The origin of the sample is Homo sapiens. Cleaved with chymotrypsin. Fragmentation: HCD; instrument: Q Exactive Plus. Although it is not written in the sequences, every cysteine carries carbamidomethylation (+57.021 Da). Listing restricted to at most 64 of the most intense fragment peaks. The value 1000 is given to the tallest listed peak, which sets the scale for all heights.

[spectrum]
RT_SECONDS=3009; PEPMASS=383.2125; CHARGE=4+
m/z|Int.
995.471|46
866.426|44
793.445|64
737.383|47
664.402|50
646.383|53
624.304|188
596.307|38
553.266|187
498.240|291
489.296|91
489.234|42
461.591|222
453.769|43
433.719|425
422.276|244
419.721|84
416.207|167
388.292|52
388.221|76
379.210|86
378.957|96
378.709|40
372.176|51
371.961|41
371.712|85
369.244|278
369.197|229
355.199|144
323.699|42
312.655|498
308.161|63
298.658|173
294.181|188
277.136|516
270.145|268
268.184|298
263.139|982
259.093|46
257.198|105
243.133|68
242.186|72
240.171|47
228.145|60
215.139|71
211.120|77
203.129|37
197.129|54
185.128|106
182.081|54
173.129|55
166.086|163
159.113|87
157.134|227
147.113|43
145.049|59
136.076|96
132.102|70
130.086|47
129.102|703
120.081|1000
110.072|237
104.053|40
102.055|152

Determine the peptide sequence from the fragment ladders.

For precursor m/z 383.2125 and charge 4+: neutral mass 1528.821 Da.

y ladder (C-terminus first), start = water + proton (19.018):
y1 166.086: +147.068 = F
y2 294.181: +128.095 = K
y3 422.276: +128.095 = K
y5 664.402: +242.126 = a gap that could be E + L/I, or K + N
y6 793.445: +129.043 = E
Between the last y ion and the whole peptide (MH+): 736.38 = an open gap

b series read N-terminus first; origin at a proton (1.007):
b2 228.145: +227.138 = a gap that could be A + R, or L/I + N, or Q + V
b4 416.207: +188.062 = a gap that could be G + M, or S + T
b5 553.266: +137.059 = H
b6 624.304: +71.038 = A
b7 737.383: +113.079 = L/I
b8 866.426: +129.043 = E
b9 995.471: +129.045 = E

Between the cleavages of b 995.471 and y 422.276, by the precursor mass: 113.09 = L/I

That gives {227.138}{188.062}HALEELKKF; these steps do not settle the rest. I and L are not distinguished.

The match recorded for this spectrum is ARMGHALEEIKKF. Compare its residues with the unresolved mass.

- AR: calculated 227.138, observed 227.138
- MG: calculated 188.062, observed 188.062
Total: 1528.818 Da calculated, 1528.821 Da from the precursor.

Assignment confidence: near certain
Fragment annotation: imm. E at 102.055, imm. M at 104.053, imm. H at 110.072, imm. F at 120.081, int AL-CO at 157.134, y1+ at 166.086, int AL at 185.128, y3-NH3++ at 203.129, b2-NH3+ at 211.120, int LE-CO at 215.139, b2+ at 228.145, int IK at 242.186, int LE at 243.133, int KK at 257.198, int EE at 259.093, y4++ at 268.184, b5++ at 277.136, y2+ at 294.181, b6++ at 312.655, y5-H2O++ at 323.699, b7++ at 369.197, int LEE at 372.176, parent-H2O++++ at 378.709, parent-NH3++++ at 378.957, int GHAL at 379.210, y6-H2O++ at 388.221, b4+ at 416.207, y3+ at 422.276, b8++ at 433.719, y7++ at 453.769, b9-H2O++ at 489.234, b9++ at 498.240, b5+ at 553.266, a6+ at 596.307, b6+ at 624.304, y5+ at 664.402, b7+ at 737.383, y6+ at 793.445, b8+ at 866.426, b9+ at 995.471